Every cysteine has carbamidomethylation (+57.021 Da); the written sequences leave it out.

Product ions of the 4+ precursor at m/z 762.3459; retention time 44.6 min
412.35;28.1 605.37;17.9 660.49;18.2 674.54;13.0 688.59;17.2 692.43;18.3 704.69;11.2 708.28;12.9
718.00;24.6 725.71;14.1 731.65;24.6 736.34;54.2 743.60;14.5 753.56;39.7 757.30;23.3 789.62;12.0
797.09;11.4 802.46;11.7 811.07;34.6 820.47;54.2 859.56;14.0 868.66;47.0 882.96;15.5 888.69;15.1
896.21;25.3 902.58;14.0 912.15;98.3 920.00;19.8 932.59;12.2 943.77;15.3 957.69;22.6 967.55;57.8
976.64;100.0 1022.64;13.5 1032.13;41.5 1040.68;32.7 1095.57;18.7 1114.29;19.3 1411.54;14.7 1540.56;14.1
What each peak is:
412.35  y4
660.49  y12²⁺
718.00  y13²⁺ +D
753.56  y14²⁺ +A
811.07  y15²⁺ +D
868.66  y16²⁺ +D
912.15  y17²⁺ +S
976.64  y18²⁺ +E
1040.68  y19²⁺ +Q
1114.29  y20²⁺ +F
605.37  b5
692.43  b6 +S
820.47  b7 +Q
967.55  b8 +F
1095.57  b9 +Q
943.77  b25³⁺
859.56  y16-H2O²⁺
802.46  b7-H2O
920.00  b16-H2O²⁺
Top hit: KVVDYSQFQESDDADEEYGRDSAPPAK
Certainty: near certain
Lower-ranked matches: none in contention
Monoisotopic mass: 3045.3476 Da | From protein: Nuclear ubiquitous casein and cyclin-dependent kinase substrate 1 isoform X1 (NUCKS1, A0A6J0U226) | Measured neutral mass: 3045.354 Da | Order taken from the database: K1-Y5, E16-A23, A26-K27

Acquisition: Taxonomy: Pogona vitticeps. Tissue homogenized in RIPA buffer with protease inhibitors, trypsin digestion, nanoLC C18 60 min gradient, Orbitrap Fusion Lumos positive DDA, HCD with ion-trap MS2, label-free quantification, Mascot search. Proteins were digested with trypsin. Spectra from Orbitrap Fusion Lumos. Fragment tolerance: 0.5 m/z.